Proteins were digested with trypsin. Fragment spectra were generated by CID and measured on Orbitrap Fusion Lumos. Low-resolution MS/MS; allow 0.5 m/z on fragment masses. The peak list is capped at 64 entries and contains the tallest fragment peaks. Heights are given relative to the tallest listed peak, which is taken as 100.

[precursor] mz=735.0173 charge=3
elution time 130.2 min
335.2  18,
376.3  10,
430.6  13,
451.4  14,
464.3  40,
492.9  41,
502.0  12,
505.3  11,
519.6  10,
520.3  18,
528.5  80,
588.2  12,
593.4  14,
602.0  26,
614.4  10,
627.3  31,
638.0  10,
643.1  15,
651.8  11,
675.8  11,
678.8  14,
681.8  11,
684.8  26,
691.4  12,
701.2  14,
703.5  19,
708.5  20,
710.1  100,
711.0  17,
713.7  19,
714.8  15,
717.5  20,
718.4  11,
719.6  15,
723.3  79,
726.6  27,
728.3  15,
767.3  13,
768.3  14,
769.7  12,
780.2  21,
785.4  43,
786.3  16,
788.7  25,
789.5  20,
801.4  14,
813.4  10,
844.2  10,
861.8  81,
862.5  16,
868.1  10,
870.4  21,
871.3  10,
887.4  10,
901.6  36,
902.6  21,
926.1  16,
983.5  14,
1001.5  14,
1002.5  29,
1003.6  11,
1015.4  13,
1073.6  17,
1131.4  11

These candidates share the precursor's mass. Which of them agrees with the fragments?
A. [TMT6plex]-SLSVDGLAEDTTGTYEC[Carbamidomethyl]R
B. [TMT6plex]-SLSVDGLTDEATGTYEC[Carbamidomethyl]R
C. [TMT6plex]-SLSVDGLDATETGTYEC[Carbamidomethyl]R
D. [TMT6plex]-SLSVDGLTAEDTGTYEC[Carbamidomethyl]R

Best fit: D
A count of matched b and y ions gives 12 for A, 13 for B, 13 for C and 15 for D.

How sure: near certain, 99%
Interpreted peaks: 335.2 [y2]; 464.3 [y3]; 627.3 [y4]; 728.3 [y5]; 785.4 [y6]; 1001.5 [y8]; 651.8 [y11++]; 708.5 [y12++]; 844.2 [y15++]; 887.4 [y16++]; 901.6 [b7]; 1002.5 [b8]; 1073.6 [b9]; 602.0 [b10++]; 710.1 [b12++]; 870.4 [b15++]; 767.3 [y6-H2O]; 768.3 [y6-NH3]; 528.5 [b9-H2O++]; 861.8 [b15-H2O++]; 926.1 [b16-H2O++]; 703.5 [a5]; 786.3 [y6 isotope]; 902.6 [b7 isotope]; 1003.6 [b8 isotope]